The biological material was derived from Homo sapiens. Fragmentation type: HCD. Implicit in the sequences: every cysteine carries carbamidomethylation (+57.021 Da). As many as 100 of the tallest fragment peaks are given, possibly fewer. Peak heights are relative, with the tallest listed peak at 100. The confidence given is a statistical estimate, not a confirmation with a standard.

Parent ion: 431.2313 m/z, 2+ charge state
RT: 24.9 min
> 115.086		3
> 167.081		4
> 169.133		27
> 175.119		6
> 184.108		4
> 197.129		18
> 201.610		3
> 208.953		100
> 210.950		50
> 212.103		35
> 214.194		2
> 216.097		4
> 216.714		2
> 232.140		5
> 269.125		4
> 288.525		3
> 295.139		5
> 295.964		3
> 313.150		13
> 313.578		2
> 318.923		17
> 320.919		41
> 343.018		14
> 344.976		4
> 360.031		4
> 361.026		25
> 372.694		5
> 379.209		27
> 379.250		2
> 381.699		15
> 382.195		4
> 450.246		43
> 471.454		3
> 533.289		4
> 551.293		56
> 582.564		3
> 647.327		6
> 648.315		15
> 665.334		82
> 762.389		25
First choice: VPNTAFGR
Assignment confidence: 99%
Modifications: none; Monoisotopic mass: 860.4505 Da; Intensity explained: 57%; Residues the ladder does not order: none
Annotation:
* 169.133 = a2
* 175.119 = y1
* 184.108 = internal PN-28
* 197.129 = b2
* 212.103 = internal PN
* 216.097 = internal NT
* 232.140 = y2
* 295.139 = internal PNT-18
* 313.150 = internal PNT
* 372.694 = y7-18^2
* 379.209 = y3
* 381.699 = y7^2
* 450.246 = y4
* 551.293 = y5
* 647.327 = y6-18
* 648.315 = y6-17
* 665.334 = y6
* 762.389 = y7